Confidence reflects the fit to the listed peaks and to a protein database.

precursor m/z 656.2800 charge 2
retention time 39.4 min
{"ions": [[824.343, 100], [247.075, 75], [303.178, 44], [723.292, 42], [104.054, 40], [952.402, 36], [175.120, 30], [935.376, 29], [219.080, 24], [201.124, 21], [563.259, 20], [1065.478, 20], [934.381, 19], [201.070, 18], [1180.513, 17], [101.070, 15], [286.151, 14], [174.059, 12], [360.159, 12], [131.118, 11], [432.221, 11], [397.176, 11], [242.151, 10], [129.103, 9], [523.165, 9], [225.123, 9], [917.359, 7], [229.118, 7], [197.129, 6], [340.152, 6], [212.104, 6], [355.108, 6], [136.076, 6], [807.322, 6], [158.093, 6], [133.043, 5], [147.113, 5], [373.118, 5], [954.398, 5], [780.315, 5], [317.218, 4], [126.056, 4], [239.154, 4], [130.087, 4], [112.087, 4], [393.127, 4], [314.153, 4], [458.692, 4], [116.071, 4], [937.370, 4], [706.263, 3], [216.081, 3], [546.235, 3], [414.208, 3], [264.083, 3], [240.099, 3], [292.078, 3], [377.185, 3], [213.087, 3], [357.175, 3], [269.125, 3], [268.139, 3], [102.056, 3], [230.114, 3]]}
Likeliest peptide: MDLQTC[Carbamidomethyl]MEQR
Confidence: 99%
Calculated mass: 1310.5417 Da; Precursor error: +2.8 ppm; Share of listed intensity explained: 78%; Bonds covered: 9 of 9; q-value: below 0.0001; Protein: Nitroreductase domain-containing protein (HMPREF9195_00928, A0AA87NMA9); Location: 1-10; Order not shown by the fragments: none
Labelled peaks:
mz,ion
824.34,y6
247.08,b2
303.18,y2
723.29,y5
104.05,immonium M
952.40,y7
175.12,y1
935.38,y7-NH3
219.08,a2
201.12,DL-CO internal
563.26,y4
1065.48,y8
934.38,y7-H2O
1180.51,y9
101.07,immonium Q
286.15,y2-NH3
360.16,b3
432.22,y3
242.15,LQ internal
229.12,DL internal
212.10,QT-H2O internal
807.32,y6-NH3
158.09,y1-NH3
133.04,immonium C(cam)
112.09,immonium R-NH3
393.13,TC[Carbamidomethyl]M internal
706.26,y5-NH3
546.24,y4-NH3
414.21,y3-H2O
264.08,C[Carbamidomethyl]M-CO internal
292.08,C[Carbamidomethyl]M internal
357.18,DLQ internal
102.06,immonium E
230.11,QT internal

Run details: Recorded for this sample: material: cell pellet. The protease used was trypsin. MS used: Q Exactive.